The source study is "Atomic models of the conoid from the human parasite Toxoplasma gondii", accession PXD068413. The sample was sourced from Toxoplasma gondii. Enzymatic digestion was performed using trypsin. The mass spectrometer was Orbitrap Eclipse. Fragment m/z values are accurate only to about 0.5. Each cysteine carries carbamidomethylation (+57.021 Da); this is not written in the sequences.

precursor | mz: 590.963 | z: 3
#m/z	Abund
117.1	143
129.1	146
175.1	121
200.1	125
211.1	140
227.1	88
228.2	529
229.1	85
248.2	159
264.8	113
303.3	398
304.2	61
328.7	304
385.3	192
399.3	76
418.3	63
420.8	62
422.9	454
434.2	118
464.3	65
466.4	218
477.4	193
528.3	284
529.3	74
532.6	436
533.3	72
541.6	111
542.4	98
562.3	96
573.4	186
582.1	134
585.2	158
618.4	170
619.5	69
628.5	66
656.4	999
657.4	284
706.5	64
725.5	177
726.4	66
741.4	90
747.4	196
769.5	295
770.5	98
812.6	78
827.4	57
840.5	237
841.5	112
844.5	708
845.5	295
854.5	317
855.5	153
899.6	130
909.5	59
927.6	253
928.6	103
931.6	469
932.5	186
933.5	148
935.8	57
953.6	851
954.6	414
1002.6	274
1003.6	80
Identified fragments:
* 129.1 = a1
* 175.1 = y1
* 200.1 = b4^2
* 264.8 = b5^2
* 303.3 = y2
* 328.7 = b6^2
* 385.3 = b7^2
* 399.3 = b4
* 418.3 = y3
* 420.8 = b8^2
* 422.9 = y7^2
* 464.3 = b9^2
* 466.4 = y8^2
* 528.3 = b5
* 585.2 = parent-18^3
* 618.4 = y5
* 619.5 = y5 isotope
* 628.5 = a6
* 656.4 = b6
* 657.4 = b6 isotope
* 741.4 = a7
* 747.4 = y6
* 769.5 = b7
* 770.5 = b7 isotope
* 827.4 = y7-17
* 840.5 = b8
* 841.5 = b8 isotope
* 844.5 = y7
* 845.5 = y7 isotope
* 909.5 = b9-18
* 927.6 = b9
* 928.6 = b9 isotope
* 931.6 = y8
* 932.5 = y8 isotope
* 1002.6 = y9
* 1003.6 = y9 isotope
Best candidate: RGNAEQIASPEAEDKR (confidence 0.99)
Modifications: none | Formula: C71H119N25O28 | Calculated mass: 1769.8656 Da | Bonds covered: 11 of 15 | Protein match: Proteophosphoglycan PPG1 (PPG1, A0A125YQC7) | Position in protein: 539-554 | Species: Toxoplasma gondii | Observed mass: 1769.867 Da